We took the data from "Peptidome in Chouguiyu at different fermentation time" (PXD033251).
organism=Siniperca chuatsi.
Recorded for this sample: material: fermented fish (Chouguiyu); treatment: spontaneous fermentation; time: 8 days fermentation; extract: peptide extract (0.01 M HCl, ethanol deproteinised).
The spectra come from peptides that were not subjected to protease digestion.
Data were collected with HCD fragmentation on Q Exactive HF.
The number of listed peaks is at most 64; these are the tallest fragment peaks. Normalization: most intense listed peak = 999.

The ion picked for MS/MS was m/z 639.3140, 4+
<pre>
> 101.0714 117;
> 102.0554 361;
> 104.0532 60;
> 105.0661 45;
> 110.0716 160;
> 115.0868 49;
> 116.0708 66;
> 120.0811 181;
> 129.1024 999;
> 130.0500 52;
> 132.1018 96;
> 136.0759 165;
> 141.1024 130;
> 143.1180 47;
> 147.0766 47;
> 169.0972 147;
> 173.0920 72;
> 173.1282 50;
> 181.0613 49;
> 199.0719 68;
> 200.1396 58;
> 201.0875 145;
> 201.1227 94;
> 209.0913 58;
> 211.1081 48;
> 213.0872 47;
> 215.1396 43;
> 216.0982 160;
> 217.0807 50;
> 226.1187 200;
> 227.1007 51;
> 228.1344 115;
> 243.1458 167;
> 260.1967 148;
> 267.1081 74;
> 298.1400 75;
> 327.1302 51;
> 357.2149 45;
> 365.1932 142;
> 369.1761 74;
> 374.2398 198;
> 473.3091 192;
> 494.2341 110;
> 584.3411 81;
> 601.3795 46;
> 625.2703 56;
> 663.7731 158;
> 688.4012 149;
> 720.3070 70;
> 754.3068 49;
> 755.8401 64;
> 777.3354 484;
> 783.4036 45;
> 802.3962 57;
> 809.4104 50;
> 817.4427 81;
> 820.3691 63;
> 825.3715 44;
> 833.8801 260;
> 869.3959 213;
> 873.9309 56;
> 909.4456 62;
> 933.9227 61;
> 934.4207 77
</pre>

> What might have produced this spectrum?
VQHEMEEAQERADIAESQVNKL
Posterior probability: 0.99

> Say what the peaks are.
101.07  Imm-Q
102.06  Imm-E
104.05  Imm-M
110.07  Imm-H
132.10  y1
200.14  a2
211.11  b2-17
228.13  b2
260.20  y2
357.21  y3-17
365.19  b3
374.24  y3
473.31  y4
494.23  b4
584.34  y5-17
625.27  b5
688.40  y6
777.34  b13(2+)
817.44  y7
825.37  b14-17(2+)
833.88  b14(2+)
869.40  b15(2+)
933.92  b16(2+)
934.42  b16(2+)+i

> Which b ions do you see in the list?
b2, b3, b4, b5, b13, b14, b15 and b16.

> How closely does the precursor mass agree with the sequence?
Computed m/z 639.3105, giving +5.5 ppm error.

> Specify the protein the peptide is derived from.
Fast skeletal muscle myosin heavy chain isoform 2 (G0YU49), residues 1902 to 1923 (not unique: other genes encoding it, 3).

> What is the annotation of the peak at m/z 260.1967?
That peak, m/z 260.1967, is y2: the last 2 residues (KL), charge 1+.